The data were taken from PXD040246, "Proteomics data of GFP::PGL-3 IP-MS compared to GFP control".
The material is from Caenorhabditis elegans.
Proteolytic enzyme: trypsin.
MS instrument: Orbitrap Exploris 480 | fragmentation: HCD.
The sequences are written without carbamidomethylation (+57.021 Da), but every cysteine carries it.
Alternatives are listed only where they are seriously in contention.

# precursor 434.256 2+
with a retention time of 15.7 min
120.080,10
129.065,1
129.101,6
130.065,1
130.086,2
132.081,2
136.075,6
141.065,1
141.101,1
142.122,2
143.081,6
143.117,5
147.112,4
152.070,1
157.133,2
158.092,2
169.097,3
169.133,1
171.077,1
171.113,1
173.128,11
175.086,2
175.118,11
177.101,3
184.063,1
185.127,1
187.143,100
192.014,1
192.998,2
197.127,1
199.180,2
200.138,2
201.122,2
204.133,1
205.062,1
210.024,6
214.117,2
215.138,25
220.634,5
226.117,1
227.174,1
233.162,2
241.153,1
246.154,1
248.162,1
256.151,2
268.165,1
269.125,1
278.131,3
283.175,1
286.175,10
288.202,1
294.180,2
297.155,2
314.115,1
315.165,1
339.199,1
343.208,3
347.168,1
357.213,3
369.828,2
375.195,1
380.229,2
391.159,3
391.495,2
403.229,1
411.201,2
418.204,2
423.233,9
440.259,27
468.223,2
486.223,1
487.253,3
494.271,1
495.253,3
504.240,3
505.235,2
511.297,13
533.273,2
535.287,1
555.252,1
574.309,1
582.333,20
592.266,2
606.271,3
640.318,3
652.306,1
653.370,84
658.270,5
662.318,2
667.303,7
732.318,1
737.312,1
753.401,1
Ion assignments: a2 = 187.143, y7 = 653.370, y4 = 440.259, b2 = 215.138, y6 = 582.333, y5 = 511.297, y1 = 175.118, b3 = 286.175, y4-NH3 = 423.233, int AA = 143.081, y4²⁺ = 220.634, b4 = 357.213, y3 = 343.208, int AP = 169.097, int IA-CO = 157.133, int AAA = 214.117, y1-NH3 = 158.092, y5²⁺ = 256.151, int IA = 185.127, int AP-CO = 141.101, b3-H2O = 268.165, b4-H2O = 339.199, b2-H2O = 197.127, y5-NH3 = 494.271, y2 = 246.154
Best hit: TIAAAPPAR
Reliability: confident
Alternatives: -
Mods: none
Organism: Caenorhabditis elegans
Precursor neutral mass: 866.497 Da
Order taken from the database: T1-I2